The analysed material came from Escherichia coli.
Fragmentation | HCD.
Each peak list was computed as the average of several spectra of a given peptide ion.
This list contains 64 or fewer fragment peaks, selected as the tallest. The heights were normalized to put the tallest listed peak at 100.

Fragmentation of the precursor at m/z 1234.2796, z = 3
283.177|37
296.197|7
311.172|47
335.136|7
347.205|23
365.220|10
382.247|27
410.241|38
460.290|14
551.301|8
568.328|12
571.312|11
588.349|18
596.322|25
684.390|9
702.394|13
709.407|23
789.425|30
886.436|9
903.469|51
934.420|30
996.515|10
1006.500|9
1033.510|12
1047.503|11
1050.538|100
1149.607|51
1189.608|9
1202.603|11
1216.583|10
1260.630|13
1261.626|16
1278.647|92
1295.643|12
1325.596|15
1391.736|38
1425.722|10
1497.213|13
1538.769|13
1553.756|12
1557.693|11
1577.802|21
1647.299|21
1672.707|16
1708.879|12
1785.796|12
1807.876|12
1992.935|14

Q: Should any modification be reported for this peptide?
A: Modifications to report: none.

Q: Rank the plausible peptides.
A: GGPVVWLSEADAKDLGIADNDWIEVFNSNGALTAR (near certain, 99%)

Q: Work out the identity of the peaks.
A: 347.205 y3+, 460.290 y4+, 588.349 y6+, 702.394 y7+, 789.425 y8+, 903.469 y9+, 1050.538 y10+, 1149.607 y11+, 1278.647 y12+, 1391.736 y13+, 1577.802 y14+, 1992.935 y18+, 1295.643 y24++, 311.172 b4+, 410.241 b5+, 596.322 b6+, 709.407 b7+, 996.515 b10+, 1425.722 b14+, 1708.879 b17+, 684.390 y7-H2O+, 886.436 y9-NH3+, 1033.510 y10-NH3+, 1260.630 y12-H2O+, 1261.626 y12-NH3+, 283.177 a4+, 382.247 a5+, 568.328 a6+, 296.197 int. PVV

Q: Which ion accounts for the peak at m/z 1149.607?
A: The peak at m/z 1149.607 is assigned to y11+, which represents the last 11 residues (VFNSNGALTAR), charge 1+.